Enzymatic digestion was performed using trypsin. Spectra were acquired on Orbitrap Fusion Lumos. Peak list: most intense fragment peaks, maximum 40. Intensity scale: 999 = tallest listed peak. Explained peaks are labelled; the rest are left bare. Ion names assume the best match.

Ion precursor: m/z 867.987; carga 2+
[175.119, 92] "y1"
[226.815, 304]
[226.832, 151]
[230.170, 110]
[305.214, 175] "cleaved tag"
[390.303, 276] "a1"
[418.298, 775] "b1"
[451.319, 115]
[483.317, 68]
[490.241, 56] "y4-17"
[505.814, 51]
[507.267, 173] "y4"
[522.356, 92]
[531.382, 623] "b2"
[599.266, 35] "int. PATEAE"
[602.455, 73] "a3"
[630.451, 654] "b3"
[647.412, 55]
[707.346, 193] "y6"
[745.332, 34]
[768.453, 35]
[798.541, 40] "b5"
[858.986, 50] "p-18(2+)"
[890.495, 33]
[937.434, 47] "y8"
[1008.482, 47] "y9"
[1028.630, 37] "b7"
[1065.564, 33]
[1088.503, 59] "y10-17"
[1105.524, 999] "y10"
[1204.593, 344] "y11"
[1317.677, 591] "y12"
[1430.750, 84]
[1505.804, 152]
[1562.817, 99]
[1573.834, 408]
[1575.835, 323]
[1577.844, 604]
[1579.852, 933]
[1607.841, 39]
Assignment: (+304.21)-IIVPATEAENFAR
Est. probability: 99%
Modified residues: a TMTpro tag on the N-terminus | Molecular formula: C72[13C]7H128N18[15N]2O23 | Monoisotopic mass: 1733.9637 Da | Explained intensity: 59% | Cleavages seen: 8 of 12 | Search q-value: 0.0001 | Residues whose order the peaks leave open: T6-E7, A8-E9, N10-A12